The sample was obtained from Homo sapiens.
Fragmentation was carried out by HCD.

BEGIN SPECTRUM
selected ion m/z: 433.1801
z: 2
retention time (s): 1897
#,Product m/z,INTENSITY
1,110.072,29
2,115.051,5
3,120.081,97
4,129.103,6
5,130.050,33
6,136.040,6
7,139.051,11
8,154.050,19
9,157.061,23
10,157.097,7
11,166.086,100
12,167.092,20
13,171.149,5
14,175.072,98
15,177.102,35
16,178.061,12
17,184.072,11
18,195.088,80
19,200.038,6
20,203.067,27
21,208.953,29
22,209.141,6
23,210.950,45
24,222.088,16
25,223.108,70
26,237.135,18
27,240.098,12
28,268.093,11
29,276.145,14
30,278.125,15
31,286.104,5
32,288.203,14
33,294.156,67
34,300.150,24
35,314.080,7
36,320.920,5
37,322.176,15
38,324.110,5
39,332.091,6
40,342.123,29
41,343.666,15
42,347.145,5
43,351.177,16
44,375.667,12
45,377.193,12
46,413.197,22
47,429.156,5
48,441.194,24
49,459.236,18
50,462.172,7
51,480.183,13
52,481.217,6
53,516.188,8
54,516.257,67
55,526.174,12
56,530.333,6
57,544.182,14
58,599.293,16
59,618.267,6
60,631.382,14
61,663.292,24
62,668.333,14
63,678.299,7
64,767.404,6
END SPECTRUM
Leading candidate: DSM[Oxidation]GHVGF
Assignment confidence: firm
Mods: oxidation on M3 | Chemical formula: C36H52N10O13S | Precursor mass error: +2.4 ppm | Share of listed intensity explained: 66% | Protein match: Syntenin-2 (SDCBP2, Q9H190) | Measured neutral mass: 864.346 Da
Interpreted peaks:
166.086	y1+
175.072	a2+
120.081	immonium F
195.088	int(GH)
223.108	y2+
516.257	y5+
294.156	int(GHV)
342.123	int(M[Oxidation]GH)
110.072	immonium H
203.067	b2+
663.292	y6+
441.194	int(M[Oxidation]GHV)
167.092	int(GH-CO)
237.135	int(HV)
459.236	y4+
599.293	y6-CH4SO+
351.177	int(GHVG)
343.666	y7-CH4SO++
322.176	y3+
544.182	b5+
480.183	b5-CH4SO+
526.174	b5-H2O+
375.667	y7++
516.188	a5+
157.097	int(VG)
209.141	int(HV-CO)
129.103	int(VG-CO)
332.091	b3-H2O+
286.104	b3-CH4SO+
429.156	int(SM[Oxidation]GH)